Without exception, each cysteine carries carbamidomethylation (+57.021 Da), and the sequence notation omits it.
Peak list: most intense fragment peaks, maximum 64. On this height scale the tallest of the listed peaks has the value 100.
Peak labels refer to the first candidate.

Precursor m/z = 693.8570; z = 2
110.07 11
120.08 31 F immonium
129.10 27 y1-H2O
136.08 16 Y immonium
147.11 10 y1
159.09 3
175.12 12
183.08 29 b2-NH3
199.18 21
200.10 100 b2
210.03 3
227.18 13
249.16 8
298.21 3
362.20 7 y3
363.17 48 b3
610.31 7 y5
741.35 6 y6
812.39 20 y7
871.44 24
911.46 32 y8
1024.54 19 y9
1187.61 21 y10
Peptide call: AQYIVAMTFTNK [near certain]
Modifications: none
Molecular formula: C63H99N15O18S
Calculated mass: 1385.7013 Da
Share of listed intensity explained: 79%
Bond coverage: 8 of 11
Organism: Pseudomonas putida
Neutral mass: 1385.699 Da
Residues the ladder does not order: A1-Q2, T8-F9, T10-N11

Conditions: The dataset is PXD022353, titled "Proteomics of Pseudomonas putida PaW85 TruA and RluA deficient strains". Derived from Pseudomonas putida KT2440. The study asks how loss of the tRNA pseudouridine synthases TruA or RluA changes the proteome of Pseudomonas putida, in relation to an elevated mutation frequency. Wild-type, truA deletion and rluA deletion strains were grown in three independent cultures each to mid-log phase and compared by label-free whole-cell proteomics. Recorded for this sample: strain: PaW85 (KT2440 isogenic); material: whole cells; genotype: wild type; medium: M9 glucose + casamino acids; time: mid-log phase. Cleaved with trypsin. The measurements were made on LTQ Orbitrap XL.